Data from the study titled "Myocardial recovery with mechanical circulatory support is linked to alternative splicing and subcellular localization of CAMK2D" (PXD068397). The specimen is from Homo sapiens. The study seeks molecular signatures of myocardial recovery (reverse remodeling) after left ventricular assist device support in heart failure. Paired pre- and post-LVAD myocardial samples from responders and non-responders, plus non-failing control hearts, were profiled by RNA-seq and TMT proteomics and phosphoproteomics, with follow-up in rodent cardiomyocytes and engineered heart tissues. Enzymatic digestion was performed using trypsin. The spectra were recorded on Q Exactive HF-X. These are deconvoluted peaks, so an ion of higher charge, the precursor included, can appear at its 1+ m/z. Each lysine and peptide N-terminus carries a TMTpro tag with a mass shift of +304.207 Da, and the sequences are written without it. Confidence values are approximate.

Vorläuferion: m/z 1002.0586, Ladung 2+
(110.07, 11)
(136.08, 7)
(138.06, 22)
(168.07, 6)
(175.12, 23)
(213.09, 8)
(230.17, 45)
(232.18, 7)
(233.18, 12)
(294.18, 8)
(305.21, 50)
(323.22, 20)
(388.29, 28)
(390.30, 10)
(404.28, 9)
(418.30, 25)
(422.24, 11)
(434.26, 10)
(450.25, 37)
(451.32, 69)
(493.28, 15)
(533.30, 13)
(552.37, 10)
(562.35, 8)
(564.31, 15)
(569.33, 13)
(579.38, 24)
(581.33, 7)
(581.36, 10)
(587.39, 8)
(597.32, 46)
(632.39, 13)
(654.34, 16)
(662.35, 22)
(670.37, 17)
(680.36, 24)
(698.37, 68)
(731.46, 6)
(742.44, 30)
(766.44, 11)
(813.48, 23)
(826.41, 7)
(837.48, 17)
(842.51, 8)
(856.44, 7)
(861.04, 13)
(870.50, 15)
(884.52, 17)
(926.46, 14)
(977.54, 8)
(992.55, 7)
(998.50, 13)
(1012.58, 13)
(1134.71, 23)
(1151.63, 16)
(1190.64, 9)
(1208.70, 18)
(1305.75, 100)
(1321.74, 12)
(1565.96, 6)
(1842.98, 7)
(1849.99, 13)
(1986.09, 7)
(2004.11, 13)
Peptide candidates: unknown
Precursor neutral mass: 2002.103 Da